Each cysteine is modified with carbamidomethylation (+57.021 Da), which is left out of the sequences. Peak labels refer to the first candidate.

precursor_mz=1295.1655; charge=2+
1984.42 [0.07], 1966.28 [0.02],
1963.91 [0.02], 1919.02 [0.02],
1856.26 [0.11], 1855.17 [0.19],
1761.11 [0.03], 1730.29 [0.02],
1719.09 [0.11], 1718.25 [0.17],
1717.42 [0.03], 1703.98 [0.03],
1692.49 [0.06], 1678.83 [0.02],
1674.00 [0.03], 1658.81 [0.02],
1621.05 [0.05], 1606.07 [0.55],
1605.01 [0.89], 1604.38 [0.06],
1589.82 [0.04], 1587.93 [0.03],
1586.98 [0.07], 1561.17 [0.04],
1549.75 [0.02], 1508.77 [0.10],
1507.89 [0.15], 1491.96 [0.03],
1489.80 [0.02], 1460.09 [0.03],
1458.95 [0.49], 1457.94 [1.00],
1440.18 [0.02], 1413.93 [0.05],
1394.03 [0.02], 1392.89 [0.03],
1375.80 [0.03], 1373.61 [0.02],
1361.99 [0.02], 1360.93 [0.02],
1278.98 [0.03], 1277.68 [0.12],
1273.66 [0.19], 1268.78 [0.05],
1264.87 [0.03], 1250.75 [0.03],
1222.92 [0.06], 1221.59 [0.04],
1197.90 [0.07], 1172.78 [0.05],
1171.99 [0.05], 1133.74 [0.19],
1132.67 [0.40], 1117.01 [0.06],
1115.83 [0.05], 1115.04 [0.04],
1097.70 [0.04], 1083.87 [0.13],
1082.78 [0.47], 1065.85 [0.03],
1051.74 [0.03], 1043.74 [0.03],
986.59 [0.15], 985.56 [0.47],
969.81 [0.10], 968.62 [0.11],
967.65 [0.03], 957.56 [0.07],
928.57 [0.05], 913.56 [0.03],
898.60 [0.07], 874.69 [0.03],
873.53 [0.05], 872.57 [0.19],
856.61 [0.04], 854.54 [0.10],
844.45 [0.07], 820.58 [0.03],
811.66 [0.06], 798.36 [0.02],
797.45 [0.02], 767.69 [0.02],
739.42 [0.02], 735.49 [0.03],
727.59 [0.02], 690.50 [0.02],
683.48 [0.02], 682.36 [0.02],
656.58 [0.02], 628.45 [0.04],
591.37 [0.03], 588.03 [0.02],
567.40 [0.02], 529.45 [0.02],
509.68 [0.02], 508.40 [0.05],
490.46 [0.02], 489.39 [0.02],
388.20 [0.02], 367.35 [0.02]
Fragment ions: y13 1457.94; y14 1605.01; y14 isotope 1606.07; y13 isotope 1458.95; y10 1082.78; b8 985.56; b9 1132.67; b9 isotope 1133.74; y16 1855.17; b7 872.57; y15 1718.25; b8 isotope 986.59; b12 1507.89; y10 isotope 1083.87; y16 isotope 1856.26; y15 isotope 1719.09; b8-NH3 968.62; b12 isotope 1508.77; b7-H2O 854.54; y14-H2O 1586.98; y8 898.60; a7 844.45; a8 957.56; y11 1197.90; y7 811.66; y4 508.40; b7 isotope 873.53; b13 1621.05; b8-H2O 967.65; b11 1392.89; b15-H2O 1761.11; b11-NH3 1375.80; y10-NH3 1065.85; b6 735.49; b14-H2O 1674.00; y12 1360.93; b11 isotope 1394.03; b12-H2O 1489.80
Best match: TQQTFEHIFPYDIASTTTPLLR[+10.0083], 0.99
Mods: a heavy SILAC label on R22
Theoretical neutral mass: 2588.3150 Da
Matched intensity: 76%
Protein match: phosphoglycerate mutase (2,3-diphosphoglycerate-dependent) (NWMN_0367, A0A0H3K6X8)
Residues: 63-84
Residues whose order the peaks leave open: T1-E6, P19-R22

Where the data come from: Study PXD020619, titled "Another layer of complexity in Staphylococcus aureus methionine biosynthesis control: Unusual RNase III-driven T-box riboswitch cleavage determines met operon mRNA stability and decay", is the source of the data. Biological source: Staphylococcus aureus subsp. aureus str. Newman. Sample conditions: strain: Newman; material: cells; medium: chemically defined medium without methionine; treatment: methionine addition after methionine deprivation; dose: 10 mM methionine. The proteins were cleaved with trypsin. Fragment tolerance: 0.5 m/z.